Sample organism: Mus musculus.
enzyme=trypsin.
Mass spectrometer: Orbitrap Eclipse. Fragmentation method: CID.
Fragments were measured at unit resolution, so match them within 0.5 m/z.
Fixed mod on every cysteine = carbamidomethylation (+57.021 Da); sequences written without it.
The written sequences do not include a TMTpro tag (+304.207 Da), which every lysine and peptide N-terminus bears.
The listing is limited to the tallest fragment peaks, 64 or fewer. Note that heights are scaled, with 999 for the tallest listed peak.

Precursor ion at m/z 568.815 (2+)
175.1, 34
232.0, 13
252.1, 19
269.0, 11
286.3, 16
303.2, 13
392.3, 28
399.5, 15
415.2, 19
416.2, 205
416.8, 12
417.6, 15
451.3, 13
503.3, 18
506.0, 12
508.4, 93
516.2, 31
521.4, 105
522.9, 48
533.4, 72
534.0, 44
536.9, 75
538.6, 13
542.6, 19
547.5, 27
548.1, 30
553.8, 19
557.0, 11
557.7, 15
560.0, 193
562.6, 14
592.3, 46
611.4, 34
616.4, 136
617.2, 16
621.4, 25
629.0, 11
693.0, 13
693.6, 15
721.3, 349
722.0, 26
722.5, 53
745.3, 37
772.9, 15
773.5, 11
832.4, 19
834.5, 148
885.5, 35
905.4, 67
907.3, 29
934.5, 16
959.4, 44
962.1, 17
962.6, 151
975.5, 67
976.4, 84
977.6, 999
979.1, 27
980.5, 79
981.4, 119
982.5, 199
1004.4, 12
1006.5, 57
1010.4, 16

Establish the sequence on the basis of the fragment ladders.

Taking the precursor at m/z 568.815 with its charge of 2+, we get a neutral mass of 1135.615 Da.

With water plus a proton (19.018) as the starting point, the y ladder from the C-terminus reads:
y1 175.1: +156.1 = R
y3 416.2: +241.1 = a gap that may be L/I + Q (this step gives no order)
y5 616.4: +200.2 = a gap that may be A + E, or L/I + S, or T + V (this step gives no order)
y6 745.3: +128.9 = E
Step from the last y ion to MH+: 391.3 = S with the terminal +304.21

We read the b series from the N-terminus, starting from a proton (1.007):
b1 392.3: +391.3 = S with the terminal +304.21
b2 521.4: +129.1 = E
b3 592.3: +70.9 = A
b4 721.3: +129.0 = E
b5 834.5: +113.2 = L/I
b6 962.6: +128.1 = Q
Last b ion to whole peptide (MH+, less water): 156.0 = R

SEAELQR is the matched peptide, and its calculated mass is 1135.616 Da. Caveat: nothing in these steps tells L from I.

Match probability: 99%
Ion assignments:
ion	m/z
y1	175.1
b1	392.3
y3	416.2
b2	521.4
prec-H2O²⁺	560.0
b3	592.3
y5	616.4
b4	721.3
y6	745.3
b5	834.5
b6	962.6